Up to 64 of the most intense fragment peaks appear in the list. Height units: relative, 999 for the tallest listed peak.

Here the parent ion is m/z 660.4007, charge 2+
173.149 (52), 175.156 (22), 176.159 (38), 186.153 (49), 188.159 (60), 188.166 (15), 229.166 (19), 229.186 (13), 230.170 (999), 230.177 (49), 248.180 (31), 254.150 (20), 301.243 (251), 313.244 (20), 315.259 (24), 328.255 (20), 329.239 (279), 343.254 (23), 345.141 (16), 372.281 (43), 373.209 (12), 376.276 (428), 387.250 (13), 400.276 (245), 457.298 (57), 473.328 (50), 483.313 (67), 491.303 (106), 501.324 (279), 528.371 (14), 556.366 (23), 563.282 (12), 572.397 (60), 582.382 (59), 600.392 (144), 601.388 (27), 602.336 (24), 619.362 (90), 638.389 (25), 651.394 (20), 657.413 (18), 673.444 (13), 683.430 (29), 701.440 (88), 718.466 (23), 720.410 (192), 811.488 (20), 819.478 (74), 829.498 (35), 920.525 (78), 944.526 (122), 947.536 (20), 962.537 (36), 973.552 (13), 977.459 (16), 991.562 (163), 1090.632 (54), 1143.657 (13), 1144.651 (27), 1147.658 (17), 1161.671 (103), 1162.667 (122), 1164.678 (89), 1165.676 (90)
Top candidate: [TMT6plex]-VATVTQDK[TMT6plex] 99%
Modified residues: a TMT 6/10/11-plex tag on the N-terminus and a TMT 6/10/11-plex tag on K8 | Molecular formula: C52[13C]8H104N12[15N]2O18 | Calculated mass: 1318.7862 Da | Intensity explained: 76% | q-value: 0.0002 | Organism: Rattus norvegicus | Order taken from the database: none
Peak assignments: 376.28 [y1]; 491.30 [y2]; 619.36 [y3]; 720.41 [y4]; 819.48 [y5]; 920.53 [y6]; 991.56 [y7]; 329.24 [b1]; 400.28 [b2]; 501.32 [b3]; 600.39 [b4]; 701.44 [b5]; 829.50 [b6]; 944.53 [b7]; 602.34 [y3-NH3]; 973.55 [y7-H2O]; 483.31 [b3-H2O]; 582.38 [b4-H2O]; 683.43 [b5-H2O]; 811.49 [b6-H2O]; 301.24 [a1]; 372.28 [a2]; 473.33 [a3]; 572.40 [a4]; 673.44 [a5]; 651.39 [precursor-H2O²⁺]; 345.14 [int(TQD)]; 373.21 [int(ATVT)]; 230.17 [intact tag]

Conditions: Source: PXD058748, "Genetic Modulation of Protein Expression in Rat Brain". The specimen is from Rattus norvegicus. Experimental condition: material: whole brain. Protease: trypsin. These are HCD spectra acquired on Orbitrap Fusion.